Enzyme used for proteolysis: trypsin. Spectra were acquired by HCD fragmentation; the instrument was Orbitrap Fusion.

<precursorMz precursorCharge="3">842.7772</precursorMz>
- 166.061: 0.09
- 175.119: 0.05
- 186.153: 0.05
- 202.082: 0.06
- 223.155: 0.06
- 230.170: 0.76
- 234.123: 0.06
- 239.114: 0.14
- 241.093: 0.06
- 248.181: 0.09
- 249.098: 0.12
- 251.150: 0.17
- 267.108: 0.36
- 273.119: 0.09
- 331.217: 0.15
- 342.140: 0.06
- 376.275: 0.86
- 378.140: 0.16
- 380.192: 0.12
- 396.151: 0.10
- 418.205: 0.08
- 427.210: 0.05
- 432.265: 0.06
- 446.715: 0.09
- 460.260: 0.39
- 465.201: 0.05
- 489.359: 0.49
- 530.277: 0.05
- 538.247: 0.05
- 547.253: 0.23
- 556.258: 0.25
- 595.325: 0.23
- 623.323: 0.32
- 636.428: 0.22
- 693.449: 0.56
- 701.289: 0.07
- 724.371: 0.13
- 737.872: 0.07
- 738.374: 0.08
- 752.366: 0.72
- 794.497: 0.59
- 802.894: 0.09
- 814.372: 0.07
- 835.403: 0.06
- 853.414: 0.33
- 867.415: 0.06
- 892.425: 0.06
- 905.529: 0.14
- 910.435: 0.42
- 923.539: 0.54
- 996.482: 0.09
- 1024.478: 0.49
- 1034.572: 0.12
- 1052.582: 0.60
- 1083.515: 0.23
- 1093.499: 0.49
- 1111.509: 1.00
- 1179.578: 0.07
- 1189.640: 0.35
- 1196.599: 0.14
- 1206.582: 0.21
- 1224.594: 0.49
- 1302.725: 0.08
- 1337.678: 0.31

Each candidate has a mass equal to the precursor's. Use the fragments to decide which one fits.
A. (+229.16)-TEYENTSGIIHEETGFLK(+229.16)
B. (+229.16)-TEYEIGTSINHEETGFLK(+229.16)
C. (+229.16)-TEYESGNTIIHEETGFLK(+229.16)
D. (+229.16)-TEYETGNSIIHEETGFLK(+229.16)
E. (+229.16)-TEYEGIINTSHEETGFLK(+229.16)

It's D: (+229.16)-TEYETGNSIIHEETGFLK(+229.16). Per candidate, the matched b and y ions number 18 for A, 15 for B, 18 for C, 21 for D and 15 for E.

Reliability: 99%
Ion assignments:
int. NS: 202.082
int. IH-CO: 223.155
tag ion: 230.170
int. HE-CO: 239.114
int. HE-H2O: 249.098
int. IH: 251.150
int. HE: 267.108
int. TGN: 273.119
b1: 331.217
y1: 376.275
int. HEE-H2O: 378.140
int. IHE: 380.192
int. HEE: 396.151
a2: 432.265
b2: 460.260
y2: 489.359
y8++: 595.325
b3: 623.323
y3: 636.428
y4: 693.449
a4: 724.371
b11++: 737.872
b11++ isotope: 738.374
b4: 752.366
y5: 794.497
b5-H2O: 835.403
b5: 853.414
b6-H2O: 892.425
y6-H2O: 905.529
b6: 910.435
y6: 923.539
a7: 996.482
b7: 1024.478
y7-H2O: 1034.572
y7: 1052.582
a8: 1083.515
b8-H2O: 1093.499
b8: 1111.509
y8: 1189.640
a9: 1196.599
b9-H2O: 1206.582
b9: 1224.594
y9: 1302.725
b10: 1337.678